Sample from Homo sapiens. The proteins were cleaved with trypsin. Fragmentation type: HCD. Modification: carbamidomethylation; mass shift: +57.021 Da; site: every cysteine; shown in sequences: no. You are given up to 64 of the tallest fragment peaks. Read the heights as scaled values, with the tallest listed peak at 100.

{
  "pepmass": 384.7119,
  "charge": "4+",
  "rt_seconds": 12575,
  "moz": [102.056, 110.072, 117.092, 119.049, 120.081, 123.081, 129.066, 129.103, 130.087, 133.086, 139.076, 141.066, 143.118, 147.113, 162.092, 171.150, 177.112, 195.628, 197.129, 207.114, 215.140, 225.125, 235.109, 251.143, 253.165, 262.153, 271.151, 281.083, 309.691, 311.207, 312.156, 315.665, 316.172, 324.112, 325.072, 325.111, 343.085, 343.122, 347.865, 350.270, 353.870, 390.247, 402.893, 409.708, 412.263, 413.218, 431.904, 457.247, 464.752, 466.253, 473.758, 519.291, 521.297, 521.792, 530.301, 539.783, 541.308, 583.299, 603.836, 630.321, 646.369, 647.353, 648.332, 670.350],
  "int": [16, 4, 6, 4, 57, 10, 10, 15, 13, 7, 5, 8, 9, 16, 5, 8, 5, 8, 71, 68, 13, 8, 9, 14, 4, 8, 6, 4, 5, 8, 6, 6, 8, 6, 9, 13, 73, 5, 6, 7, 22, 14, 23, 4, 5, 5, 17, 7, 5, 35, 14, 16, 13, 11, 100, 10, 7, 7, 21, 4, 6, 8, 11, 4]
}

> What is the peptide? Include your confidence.
ELSFIRAAEESRK
Posterior probability: 0.99

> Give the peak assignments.
102.056 is a1, 120.081 is imm(F), 129.103 is y1-H2O, 130.087 is y1-NH3, 147.113 is y1, 195.628 is y3²⁺, 207.114 is internal SF-CO, 215.140 is a2, 225.125 is b2-H2O, 235.109 is internal SF, 251.143 is y4-H2O²⁺, 312.156 is b3-H2O, 315.665 is y5-H2O²⁺, 316.172 is y8³⁺, 353.870 is y9³⁺, 390.247 is y3, 402.893 is y10³⁺, 431.904 is y11³⁺, 464.752 is y8-H2O²⁺, 473.758 is y8²⁺, 519.291 is y4, 521.297 is y9-H2O²⁺, 521.792 is y9-NH3²⁺, 530.301 is y9²⁺, 603.836 is y10²⁺, 630.321 is y5-H2O, 647.353 is y11²⁺, 648.332 is y5